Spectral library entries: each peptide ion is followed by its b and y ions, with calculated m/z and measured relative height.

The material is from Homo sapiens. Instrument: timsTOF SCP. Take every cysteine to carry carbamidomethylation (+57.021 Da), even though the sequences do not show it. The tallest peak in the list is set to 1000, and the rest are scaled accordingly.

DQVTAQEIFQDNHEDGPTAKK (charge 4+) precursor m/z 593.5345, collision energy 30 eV
	244.093|340 "b2"
	275.208|273 "y2"
	343.161|318 "b3"
	346.245|314 "y3"
	444.209|298 "b4"
	447.293|286 "y4"
	491.751|410 "y9²⁺"
	515.246|492 "b5"
	544.345|457 "y5"
	548.773|286 "y10²⁺"
	601.367|340 "y6"
	606.286|289 "y11²⁺"
	643.305|781 "b6"
	670.315|318 "y12²⁺"
	716.394|337 "y7"
	743.850|1000 "y13²⁺"
	772.347|381 "b7"
	800.392|495 "y14²⁺"
	845.436|165 "y8"
	864.913|517 "y15²⁺"
	885.431|238 "b8"
	928.942|419 "y16²⁺"
	964.461|235 "y17²⁺"
	982.495|159 "y9"
	1014.985|308 "y18²⁺"
	1096.538|156 "y10"
	1211.565|209 "y11"

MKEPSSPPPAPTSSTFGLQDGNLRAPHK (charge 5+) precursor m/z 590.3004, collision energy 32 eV
	260.143|482 "b2"
	379.181|879 "b7²⁺"
	381.224|464 "y3"
	389.185|554 "b3"
	427.707|530 "b8²⁺"
	446.759|855 "y8²⁺"
	452.262|54 "y4"
	476.234|500 "b9²⁺"
	486.238|319 "b4"
	504.273|668 "y9²⁺"
	511.752|874 "b10²⁺"
	560.279|590 "b11²⁺"
	568.302|1000 "y10²⁺"
	573.270|126 "b5"
	608.363|657 "y5"
	610.803|560 "b12²⁺"
	624.844|765 "y11²⁺"
	653.355|723 "y12²⁺"
	660.302|404 "b6"
	726.889|753 "y13²⁺"
	757.355|524 "b7"
	777.413|723 "y14²⁺"
	835.490|560 "y7"
	854.408|458 "b8"
	864.445|464 "y16²⁺"
	892.511|199 "y8"
	914.969|259 "y17²⁺"
	951.460|66 "b9"
	963.495|572 "y18²⁺"
	1007.538|530 "y9"
	1022.498|271 "b10"

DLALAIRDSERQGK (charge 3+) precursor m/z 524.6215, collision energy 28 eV
	229.118|352 "b2"
	352.688|549 "y6²⁺"
	544.794|720 "y9²⁺"
	580.313|653 "y10²⁺"
	617.337|47 "y5"
	636.855|710 "y11²⁺"
	672.373|1000 "y12²⁺"
	704.369|249 "y6"

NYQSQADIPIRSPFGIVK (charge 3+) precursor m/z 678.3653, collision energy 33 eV
	278.114|527 "b2"
	359.265|507 "y3"
	406.172|603 "b3"
	416.287|1000 "y4"
	557.343|932 "y10²⁺"
	613.885|733 "y11²⁺"
	671.398|774 "y12²⁺"
	692.300|452 "b6"
	747.440|288 "y7"
	770.946|842 "y14²⁺"
	814.462|706 "y15²⁺"
	878.491|822 "y16²⁺"

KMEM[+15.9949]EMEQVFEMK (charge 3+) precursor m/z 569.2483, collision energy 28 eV
	268.614|1000 "b4²⁺"
	389.185|314 "b3"
	653.333|309 "y5"
	665.263|456 "b5"
	781.391|299 "y6"
	796.304|123 "b6"
	910.434|520 "y7"